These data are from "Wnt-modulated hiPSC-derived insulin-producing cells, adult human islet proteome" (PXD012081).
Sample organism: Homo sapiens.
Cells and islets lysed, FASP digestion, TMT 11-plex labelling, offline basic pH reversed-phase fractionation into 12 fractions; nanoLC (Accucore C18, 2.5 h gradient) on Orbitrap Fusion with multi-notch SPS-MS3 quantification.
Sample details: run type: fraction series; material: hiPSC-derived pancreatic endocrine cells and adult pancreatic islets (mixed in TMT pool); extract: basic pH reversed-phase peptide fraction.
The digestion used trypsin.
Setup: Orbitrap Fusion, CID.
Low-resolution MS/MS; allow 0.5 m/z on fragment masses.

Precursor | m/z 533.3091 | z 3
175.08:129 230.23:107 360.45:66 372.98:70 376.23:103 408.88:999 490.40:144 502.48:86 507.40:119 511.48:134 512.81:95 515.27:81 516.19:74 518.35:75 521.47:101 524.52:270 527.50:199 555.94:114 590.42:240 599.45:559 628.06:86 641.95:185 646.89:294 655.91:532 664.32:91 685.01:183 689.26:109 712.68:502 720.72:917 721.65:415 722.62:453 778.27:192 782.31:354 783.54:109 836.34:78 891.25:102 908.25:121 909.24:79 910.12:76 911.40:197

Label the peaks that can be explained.
- 175.08: y1
- 782.31: y6
- 628.06: y8^2+
- 408.88: b3^2+
- 490.40: b4^2+
- 555.94: b5^2+
- 599.45: b6^2+
- 655.91: b7^2+
- 712.68: b8^2+
- 590.42: b6-H2O^2+
- 646.89: b7-H2O^2+
- 527.50: precursor-H2O^3+

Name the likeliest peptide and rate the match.
[TMT6plex]-NK[TMT6plex]DYMSIIR
Posterior probability: 99%
Next best: none in contention

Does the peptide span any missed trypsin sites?
The missed-cleavage count is 1, with no cut after K2.

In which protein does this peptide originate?
Bifunctional UDP-N-acetylglucosamine 2-epimerase/N-acetylmannosamine kinase (GNE, Q9Y223), residues 194 to 202.

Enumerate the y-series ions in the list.
y1, y6 and y8.